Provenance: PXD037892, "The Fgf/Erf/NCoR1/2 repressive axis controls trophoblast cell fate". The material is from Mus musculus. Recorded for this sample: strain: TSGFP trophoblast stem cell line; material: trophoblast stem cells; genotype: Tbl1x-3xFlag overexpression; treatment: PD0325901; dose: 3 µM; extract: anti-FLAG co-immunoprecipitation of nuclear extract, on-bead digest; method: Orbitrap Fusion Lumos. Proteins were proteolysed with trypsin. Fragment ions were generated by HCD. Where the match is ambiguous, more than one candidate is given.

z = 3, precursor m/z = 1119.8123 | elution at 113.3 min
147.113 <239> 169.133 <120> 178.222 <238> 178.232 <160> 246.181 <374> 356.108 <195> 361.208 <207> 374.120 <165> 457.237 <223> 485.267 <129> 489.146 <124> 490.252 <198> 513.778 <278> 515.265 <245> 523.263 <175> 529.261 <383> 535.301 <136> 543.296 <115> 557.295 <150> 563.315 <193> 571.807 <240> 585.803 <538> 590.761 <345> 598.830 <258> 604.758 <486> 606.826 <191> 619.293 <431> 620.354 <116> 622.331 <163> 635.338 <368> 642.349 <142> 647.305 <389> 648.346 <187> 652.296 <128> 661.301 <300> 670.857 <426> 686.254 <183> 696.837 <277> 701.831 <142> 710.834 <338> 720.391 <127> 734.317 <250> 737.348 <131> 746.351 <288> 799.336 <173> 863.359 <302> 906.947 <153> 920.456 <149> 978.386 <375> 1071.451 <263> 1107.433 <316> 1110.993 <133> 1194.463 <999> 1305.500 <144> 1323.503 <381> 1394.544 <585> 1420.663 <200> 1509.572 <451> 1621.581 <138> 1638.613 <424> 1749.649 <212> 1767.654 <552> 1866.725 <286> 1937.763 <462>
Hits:
1. C(+47.98)GSGPVHISGQHLVAVEEDAESEDEDEEDVK (80%)
Observed mass: 3356.415 Da
Assigned peaks:
147.113 <239>[y1] 169.133 <120>[unknown] 178.222 <238>[unknown] 178.232 <160>[unknown] 246.181 <374>[y2] 356.108 <195>[int EED-H2O] 361.208 <207>[y3] 374.120 <165>[int EED] 457.237 <223>[unknown] 485.267 <129>[unknown] 489.146 <124>[int EDED] 490.252 <198>[y4] 513.778 <278>[unknown] 515.265 <245>[unknown] 523.263 <175>[unknown] 529.261 <383>[unknown] 535.301 <136>[unknown] 543.296 <115>[unknown] 557.295 <150>[unknown] 563.315 <193>[unknown] 571.807 <240>[unknown] 585.803 <538>[unknown] 590.761 <345>[unknown] 598.830 <258>[unknown] 604.758 <486>[b12^2] 606.826 <191>[unknown] 619.293 <431>[y5] 620.354 <116>[unknown] 622.331 <163>[unknown] 635.338 <368>[unknown] 642.349 <142>[unknown] 647.305 <389>[unknown] 648.346 <187>[unknown] 652.296 <128>[b13-H2O^2] 661.301 <300>[b13^2] 670.857 <426>[unknown] 686.254 <183>[b7] 696.837 <277>[unknown] 701.831 <142>[b14-H2O^2] 710.834 <338>[b14^2] 720.391 <127>[unknown] 734.317 <250>[y6] 737.348 <131>[b15-H2O^2] 746.351 <288>[b15^2] 799.336 <173>[b8] 863.359 <302>[y7] 906.947 <153>[unknown] 920.456 <149>[unknown] 978.386 <375>[y8] 1071.451 <263>[b11] 1107.433 <316>[y9] 1110.993 <133>[unknown] 1194.463 <999>[y10] 1305.500 <144>[y11-H2O] 1323.503 <381>[y11] 1394.544 <585>[y12] 1420.663 <200>[b14] 1509.572 <451>[y13] 1621.581 <138>[y14-NH3] 1638.613 <424>[y14] 1749.649 <212>[y15-H2O] 1767.654 <552>[y15] 1866.725 <286>[y16] 1937.763 <462>[y17]